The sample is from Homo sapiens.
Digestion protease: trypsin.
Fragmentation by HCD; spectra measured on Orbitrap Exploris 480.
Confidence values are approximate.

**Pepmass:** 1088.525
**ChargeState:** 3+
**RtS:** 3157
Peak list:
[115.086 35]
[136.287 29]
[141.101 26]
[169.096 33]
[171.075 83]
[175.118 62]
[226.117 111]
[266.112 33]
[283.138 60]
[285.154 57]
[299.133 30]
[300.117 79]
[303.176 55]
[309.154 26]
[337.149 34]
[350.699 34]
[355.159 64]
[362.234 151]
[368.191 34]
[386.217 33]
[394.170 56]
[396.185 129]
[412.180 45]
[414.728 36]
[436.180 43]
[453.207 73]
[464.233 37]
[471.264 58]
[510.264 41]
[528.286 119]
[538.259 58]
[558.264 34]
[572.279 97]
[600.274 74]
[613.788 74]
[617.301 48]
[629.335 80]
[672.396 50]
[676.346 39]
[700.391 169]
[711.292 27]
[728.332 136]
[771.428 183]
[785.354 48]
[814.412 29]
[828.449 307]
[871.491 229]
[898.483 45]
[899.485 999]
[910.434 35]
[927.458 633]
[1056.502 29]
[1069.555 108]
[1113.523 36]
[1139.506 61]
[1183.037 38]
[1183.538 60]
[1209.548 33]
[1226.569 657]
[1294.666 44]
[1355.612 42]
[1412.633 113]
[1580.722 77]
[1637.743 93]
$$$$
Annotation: y1 +R (175.118) | y3 +GA (303.176) | y5 +PA (471.264) | y6 +G (528.286) | y7 +T (629.335) | y9 +GQ (814.412) | y10 +P[+15.9949] (927.458) | y10(2+) (464.233) | y11 +E (1056.502) | y12 +G (1113.523) | y13 +P[+15.9949] (1226.569) | y13(2+) (613.788) | y14 +E (1355.612) | y15 +G (1412.633) | y17 +PA (1580.722) | y18 +G (1637.743) | y25(2+) (1183.037) | b1 +[+304.2071]-G (362.234) | b5 (700.391) | b6 +A (771.428) | b7 +G (828.449) | b8 +A (899.485) | b10 +P[+15.9949]G (1069.555) | b12 +PQ (1294.666) | y10-NH3 (910.434) | y13-NH3 (1209.548) | a5 (672.396) | a8 (871.491) | internal PA-CO (141.101) | internal PA (169.096) | internal P[+15.9949]G (171.075) | internal PQ (226.117) | internal GPQ (283.138) | internal P[+15.9949]GQ (299.133) | internal GEP[+15.9949] (300.117) | internal PAGE (355.159) | internal P[+15.9949]GPQ (396.185) | internal P[+15.9949]GPQG (453.207) | internal PQGFQ (558.264) | internal P[+15.9949]GPQGF (600.274) | y25(2+)+i (1183.538)
Best match: [+304.2071]-GPP[+15.9949]GAAGAP[+15.9949]GPQGFQGPAGEP[+15.9949]GEP[+15.9949]GQTGPAGAR, fair, 65%
Observed mass: 3262.553 Da